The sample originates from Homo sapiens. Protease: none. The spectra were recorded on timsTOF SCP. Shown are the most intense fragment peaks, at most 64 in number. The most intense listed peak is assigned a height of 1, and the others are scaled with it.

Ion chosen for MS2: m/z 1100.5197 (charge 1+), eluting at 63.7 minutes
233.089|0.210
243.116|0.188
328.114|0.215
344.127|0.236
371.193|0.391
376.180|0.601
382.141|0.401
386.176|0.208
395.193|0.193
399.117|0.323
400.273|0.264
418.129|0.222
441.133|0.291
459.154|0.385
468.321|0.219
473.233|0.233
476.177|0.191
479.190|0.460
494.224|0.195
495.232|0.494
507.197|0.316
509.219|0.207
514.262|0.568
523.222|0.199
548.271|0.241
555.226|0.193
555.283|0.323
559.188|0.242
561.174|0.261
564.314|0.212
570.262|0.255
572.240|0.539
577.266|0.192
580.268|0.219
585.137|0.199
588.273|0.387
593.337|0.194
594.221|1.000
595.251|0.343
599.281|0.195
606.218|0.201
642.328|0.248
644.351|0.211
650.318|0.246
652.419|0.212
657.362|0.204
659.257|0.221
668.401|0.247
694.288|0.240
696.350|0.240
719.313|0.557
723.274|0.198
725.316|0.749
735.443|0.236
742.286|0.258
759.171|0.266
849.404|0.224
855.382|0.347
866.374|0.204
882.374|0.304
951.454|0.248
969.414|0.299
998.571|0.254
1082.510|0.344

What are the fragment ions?
725.32 y6
376.18 b3 +FLD
473.23 b4 +P
588.27 b5 +D
719.31 b6 +M
882.37 b7 +Y
969.41 b8 +S
495.23 y4-H2O
570.26 b5-H2O
1082.51 precursor-H2O
328.11 internal DPD
344.13 internal PDM
382.14 internal MYS
459.15 internal DPDM
507.20 internal PDMY
594.22 internal PDMYS

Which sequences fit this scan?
{"FLDPDMYSL": "99%"}

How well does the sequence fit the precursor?
The mass error is +20.7 ppm, as the calculated m/z is 1100.4969.

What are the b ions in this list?
b3, b4, b5, b6, b7 and b8.

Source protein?
GPN-loop GTPase 3 (GPN3, Q9UHW5), residues 190 to 198.